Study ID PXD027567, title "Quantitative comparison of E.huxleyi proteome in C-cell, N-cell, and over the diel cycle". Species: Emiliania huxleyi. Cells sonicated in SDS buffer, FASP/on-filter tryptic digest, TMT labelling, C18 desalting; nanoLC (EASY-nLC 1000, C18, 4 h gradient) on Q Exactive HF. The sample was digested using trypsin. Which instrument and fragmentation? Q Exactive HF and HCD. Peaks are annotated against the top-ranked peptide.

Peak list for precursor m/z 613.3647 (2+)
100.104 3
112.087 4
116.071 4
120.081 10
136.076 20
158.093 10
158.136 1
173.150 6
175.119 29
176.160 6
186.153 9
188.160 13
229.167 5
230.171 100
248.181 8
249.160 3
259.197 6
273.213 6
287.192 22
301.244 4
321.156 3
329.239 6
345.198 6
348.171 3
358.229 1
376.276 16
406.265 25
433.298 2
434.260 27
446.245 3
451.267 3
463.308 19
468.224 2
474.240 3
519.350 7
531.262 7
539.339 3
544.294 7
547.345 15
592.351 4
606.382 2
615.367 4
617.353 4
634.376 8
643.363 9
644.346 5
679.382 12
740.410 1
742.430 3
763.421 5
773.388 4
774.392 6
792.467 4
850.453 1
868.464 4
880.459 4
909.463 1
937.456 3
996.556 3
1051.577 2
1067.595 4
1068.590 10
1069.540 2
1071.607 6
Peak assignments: 376.28 (y1), 463.31 (y2), 592.35 (y3), 679.38 (y4), 792.47 (y5), 287.19 (b1), 434.26 (b2), 547.35 (b3), 634.38 (b4), 763.42 (b5), 850.45 (b6), 259.20 (a1), 406.27 (a2), 519.35 (a3), 606.38 (a4), 120.08 (Imm-F), 230.17 (whole tag)
Top candidate: (tmt)-GFLSESK(tmt) (prob. 99%)
Mods: a TMT 6/10/11-plex tag on the N-terminus and a TMT 6/10/11-plex tag on K7
Chemical formula: C50[13C]8H94N10[15N]2O16
Calculated mass: 1224.7120 Da
Mass error: +2.3 ppm
Source protein: Light harvesting protein (Lhcf14, R1EIA6)
Protein positions: 208-214
Organism: Emiliania huxleyi
Peptide ends: one end was not made by the enzyme
Order not fixed by the main ion series: none